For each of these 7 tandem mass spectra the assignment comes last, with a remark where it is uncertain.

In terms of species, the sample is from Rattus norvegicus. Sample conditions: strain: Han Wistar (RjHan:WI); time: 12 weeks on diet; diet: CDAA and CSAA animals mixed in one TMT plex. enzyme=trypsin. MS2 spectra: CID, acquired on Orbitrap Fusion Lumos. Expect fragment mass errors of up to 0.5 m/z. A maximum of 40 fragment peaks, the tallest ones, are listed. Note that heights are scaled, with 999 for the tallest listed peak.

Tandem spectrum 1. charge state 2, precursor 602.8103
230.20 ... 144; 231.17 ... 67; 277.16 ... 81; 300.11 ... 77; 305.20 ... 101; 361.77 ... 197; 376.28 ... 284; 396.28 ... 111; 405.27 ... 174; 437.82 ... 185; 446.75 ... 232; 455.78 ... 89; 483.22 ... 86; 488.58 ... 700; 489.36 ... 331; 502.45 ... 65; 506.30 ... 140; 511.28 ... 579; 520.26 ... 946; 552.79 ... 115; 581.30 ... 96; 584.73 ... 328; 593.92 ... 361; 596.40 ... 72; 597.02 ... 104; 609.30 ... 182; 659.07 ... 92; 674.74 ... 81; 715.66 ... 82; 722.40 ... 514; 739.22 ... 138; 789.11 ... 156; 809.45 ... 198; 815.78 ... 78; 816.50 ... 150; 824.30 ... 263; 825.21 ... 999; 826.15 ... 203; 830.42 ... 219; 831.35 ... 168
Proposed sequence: [TMT6plex]-QNHISTEF
Confidence in the match: 0.98
Also possible: none close
Molecular formula: C50[13C]4H82N13[15N]O17
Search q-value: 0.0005
Order taken from the database: Q1-H3, T6-E7
Matched peaks: 396.28 is y3 +TEF | 483.22 is y4 +S | 596.40 is y5 +I | 609.30 is b3 +[TMT6plex]-QNH | 722.40 is b4 +I | 809.45 is b5 +S | 520.26 is b7 2+ +TE | 277.16 is y2-H2O | 830.42 is y7-NH3 | 581.30 is a3 | 593.92 is precursor-H2O 2+

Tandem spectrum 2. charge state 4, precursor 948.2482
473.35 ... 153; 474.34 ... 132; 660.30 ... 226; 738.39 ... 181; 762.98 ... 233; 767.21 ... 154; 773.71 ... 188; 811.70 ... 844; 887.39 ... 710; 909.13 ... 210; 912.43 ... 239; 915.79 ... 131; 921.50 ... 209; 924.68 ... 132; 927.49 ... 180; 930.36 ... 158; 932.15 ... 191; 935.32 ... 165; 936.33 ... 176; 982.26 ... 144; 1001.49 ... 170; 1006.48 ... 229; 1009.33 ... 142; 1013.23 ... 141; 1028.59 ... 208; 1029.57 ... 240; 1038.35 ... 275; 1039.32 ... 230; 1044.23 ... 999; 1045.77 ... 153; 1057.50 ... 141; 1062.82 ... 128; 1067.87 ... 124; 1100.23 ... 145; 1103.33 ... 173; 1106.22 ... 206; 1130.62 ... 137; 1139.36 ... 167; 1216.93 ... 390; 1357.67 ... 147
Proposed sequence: [TMT6plex]-TLQTLEIDLDSM[Oxidation]K[TMT6plex]NQNINLENNLGEVEAR picked at isotope +1
Confidence in the match: 0.90
Also possible: none close
Molecular formula: C154[13C]8H272N42[15N]2O57S
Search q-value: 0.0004
Source protein: Keratin, type I cytoskeletal 18 (Krt18, Q5BJY9)
Order taken from the database: T1-I7, D8-K13, N14-Q15, N16-I17, N18-L19, N22-L23, G24-R29
Matched peaks: 660.30 is y6 | 887.39 is y8 +NL | 1001.49 is y9 +N | 1130.62 is y10 +E | 1357.67 is y12 +NL | 1028.59 is b7 | 982.26 is b13 2+ | 1103.33 is b15 2+ +NQ | 1216.93 is b17 2+ +NI

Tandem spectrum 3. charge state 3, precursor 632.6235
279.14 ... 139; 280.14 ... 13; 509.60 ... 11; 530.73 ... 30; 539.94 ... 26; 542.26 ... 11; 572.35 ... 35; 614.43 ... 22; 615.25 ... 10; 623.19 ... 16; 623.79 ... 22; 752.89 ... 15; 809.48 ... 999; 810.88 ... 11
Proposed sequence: [TMT6plex]-QGAEGWDYAHC[Carbamidomethyl]LPY
Confidence in the match: 0.60
Also possible: something unlisted (0.40)
Matched peaks: 279.14 is y2 +PY | 809.48 is b12 2+

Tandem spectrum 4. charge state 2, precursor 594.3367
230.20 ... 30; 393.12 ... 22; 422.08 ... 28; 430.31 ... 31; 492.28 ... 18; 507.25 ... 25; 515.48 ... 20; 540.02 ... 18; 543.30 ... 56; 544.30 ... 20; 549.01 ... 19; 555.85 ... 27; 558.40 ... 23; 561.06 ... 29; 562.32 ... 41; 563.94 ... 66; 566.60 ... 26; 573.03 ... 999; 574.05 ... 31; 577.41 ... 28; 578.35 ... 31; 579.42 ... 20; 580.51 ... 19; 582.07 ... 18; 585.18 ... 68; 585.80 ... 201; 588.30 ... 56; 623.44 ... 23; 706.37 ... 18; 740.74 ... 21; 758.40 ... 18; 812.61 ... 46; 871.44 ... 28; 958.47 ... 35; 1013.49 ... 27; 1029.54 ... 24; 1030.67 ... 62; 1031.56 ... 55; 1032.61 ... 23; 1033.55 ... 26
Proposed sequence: [TMT6plex]-SLLNQNNR
Confidence in the match: 0.70
Also possible: something unlisted (0.30)
Matched peaks: 430.31 is b2 +[TMT6plex]-SL | 543.30 is b3 +L | 1013.49 is b7 | 515.48 is a3 | 544.30 is b3 isotope

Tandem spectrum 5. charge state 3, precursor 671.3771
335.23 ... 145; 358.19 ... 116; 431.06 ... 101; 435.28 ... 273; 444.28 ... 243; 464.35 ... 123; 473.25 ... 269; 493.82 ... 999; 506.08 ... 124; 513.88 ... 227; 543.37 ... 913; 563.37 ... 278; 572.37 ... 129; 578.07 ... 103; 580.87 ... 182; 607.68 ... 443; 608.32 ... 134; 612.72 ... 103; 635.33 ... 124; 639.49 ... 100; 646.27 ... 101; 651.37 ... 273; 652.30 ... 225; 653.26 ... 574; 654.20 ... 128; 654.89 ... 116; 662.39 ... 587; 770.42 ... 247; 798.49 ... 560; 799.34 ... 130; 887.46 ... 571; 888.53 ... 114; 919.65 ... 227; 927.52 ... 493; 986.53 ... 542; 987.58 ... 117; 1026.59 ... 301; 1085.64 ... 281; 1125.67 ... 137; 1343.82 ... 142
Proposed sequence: [TMT6plex]-VSVN[Deamidated]GTVVVEEPVGQLR
Confidence in the match: 0.90
Also possible: none close
Molecular formula: C85[13C]4H151N22[15N]O29
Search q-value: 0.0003
Source protein: Phosphoribosylformylglycinamidine synthase (Pfas, D4AB17)
Order taken from the database: V1-T6, G14-L16
Matched peaks: 473.25 is y4 | 572.37 is y5 +V | 335.23 is y6 2+ +P | 798.49 is y7 +E | 927.52 is y8 +E | 464.35 is y8 2+ | 1026.59 is y9 +V | 513.88 is y9 2+ | 1125.67 is y10 +V | 563.37 is y10 2+ | 612.72 is y11 2+ +V | 887.46 is b7 | 444.28 is b7 2+ | 986.53 is b8 +V | 493.82 is b8 2+ | 1085.64 is b9 +V | 543.37 is b9 2+ | 607.68 is b10 2+ +E | 1343.82 is b11 +E | 919.65 is b16 2+ | 651.37 is y6-H2O | 770.42 is b6-H2O or b13 2+ | 799.34 is y7 isotope | 888.53 is b7 isotope | 987.58 is b8 isotope

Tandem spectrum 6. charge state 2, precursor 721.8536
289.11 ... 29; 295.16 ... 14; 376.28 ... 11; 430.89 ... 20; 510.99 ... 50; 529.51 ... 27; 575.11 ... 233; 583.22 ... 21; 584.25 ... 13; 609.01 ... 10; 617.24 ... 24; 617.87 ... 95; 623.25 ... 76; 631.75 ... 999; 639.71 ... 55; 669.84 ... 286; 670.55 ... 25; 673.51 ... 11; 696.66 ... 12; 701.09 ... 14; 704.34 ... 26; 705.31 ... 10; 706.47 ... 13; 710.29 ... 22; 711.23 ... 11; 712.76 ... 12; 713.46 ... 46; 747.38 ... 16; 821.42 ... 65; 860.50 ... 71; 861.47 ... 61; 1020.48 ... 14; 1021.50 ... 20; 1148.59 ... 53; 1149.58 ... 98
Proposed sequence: [TMT6plex]-GTTEEIC[Carbamidomethyl]QIY
Confidence in the match: 0.90
Also possible: none close
Molecular formula: C59[13C]4H100N13[15N]O22S
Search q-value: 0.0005
Order taken from the database: G1-E5, I9-Y10
Matched peaks: 295.16 is y2 +IY | 583.22 is y4 +C[Carbamidomethyl]Q | 747.38 is b5 | 860.50 is b6 +I | 1020.48 is b7 +C[Carbamidomethyl] | 1148.59 is b8 +Q

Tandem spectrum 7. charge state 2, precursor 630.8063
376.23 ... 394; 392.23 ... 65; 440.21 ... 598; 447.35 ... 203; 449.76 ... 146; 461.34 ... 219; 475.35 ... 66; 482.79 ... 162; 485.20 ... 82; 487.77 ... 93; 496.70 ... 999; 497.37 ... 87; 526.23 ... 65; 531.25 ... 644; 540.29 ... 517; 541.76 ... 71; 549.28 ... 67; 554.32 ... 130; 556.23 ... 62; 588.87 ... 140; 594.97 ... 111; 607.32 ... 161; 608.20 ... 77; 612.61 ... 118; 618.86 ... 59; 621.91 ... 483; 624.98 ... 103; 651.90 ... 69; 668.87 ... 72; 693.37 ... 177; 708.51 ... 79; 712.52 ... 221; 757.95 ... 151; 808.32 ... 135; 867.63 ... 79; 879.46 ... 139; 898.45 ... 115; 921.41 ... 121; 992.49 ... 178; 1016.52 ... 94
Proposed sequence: [TMT6plex]-YYHGELSY
Confidence in the match: 0.90
Also possible: none close
Molecular formula: C57[13C]4H82N11[15N]O17
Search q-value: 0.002
Source protein: Cathepsin D (Ctsd, P24268)
Order taken from the database: Y1-Y2, G4-E5
Matched peaks: 556.23 is b2 +[TMT6plex]-YY | 693.37 is b3 +H | 879.46 is b5 +GE | 440.21 is b5 2+ | 992.49 is b6 +L | 496.70 is b6 2+ | 540.29 is b7 2+ +S | 621.91 is precursor-H2O 2+